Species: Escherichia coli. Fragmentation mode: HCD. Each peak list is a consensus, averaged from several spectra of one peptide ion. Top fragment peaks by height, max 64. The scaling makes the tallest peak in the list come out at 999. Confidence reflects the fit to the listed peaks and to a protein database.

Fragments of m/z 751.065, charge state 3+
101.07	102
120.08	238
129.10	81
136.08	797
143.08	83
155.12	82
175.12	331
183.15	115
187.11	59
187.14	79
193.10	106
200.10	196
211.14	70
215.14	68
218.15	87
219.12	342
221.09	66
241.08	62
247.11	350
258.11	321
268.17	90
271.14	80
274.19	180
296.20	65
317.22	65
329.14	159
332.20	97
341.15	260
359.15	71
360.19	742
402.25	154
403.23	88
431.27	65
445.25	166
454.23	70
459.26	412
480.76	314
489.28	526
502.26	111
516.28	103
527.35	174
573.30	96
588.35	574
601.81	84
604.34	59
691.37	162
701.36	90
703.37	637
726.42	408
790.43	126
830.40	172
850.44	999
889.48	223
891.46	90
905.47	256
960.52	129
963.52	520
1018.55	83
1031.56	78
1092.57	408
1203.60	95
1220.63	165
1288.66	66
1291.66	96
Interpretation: M[Oxidation]VIVPIGYAAQELFDVSQVR, firm, 99%
Molecular formula: C102H163N25O30S
Theoretical neutral mass: 2250.1718 Da
Protein match: NAD(P)H dehydrogenase (quinone) (wrbA, P0A8G6)
Protein positions: 136-155
Residues the ladder does not order: M1-V2, P5-G7
Labelled peaks:
101.07 → immonium Q
120.08 → immonium F
136.08 → immonium Y
143.08 → int. AA
175.12 → y1
183.15 → int. PI-28
187.11 → int. VS
193.10 → int. GY-28
200.10 → int. AQ
211.14 → int. PI
219.12 → a2
221.09 → int. GY
247.11 → b2
258.11 → int. QE
268.17 → int. PIG
271.14 → int. AAQ
274.19 → y2
296.20 → b3-64
329.14 → int. AQE
332.20 → a3
360.19 → b3
402.25 → y3
431.27 → a4
459.26 → b4
489.28 → y4
502.26 → int. PIGYA
573.30 → int. PIGYAA
588.35 → y5
601.81 → y10-18(2+)
703.37 → y6
726.42 → b7
850.44 → y7
889.48 → b8
960.52 → b9
963.52 → y8
1031.56 → b10
1092.57 → y9
1203.60 → y10-17
1220.63 → y10
1288.66 → b12
1291.66 → y11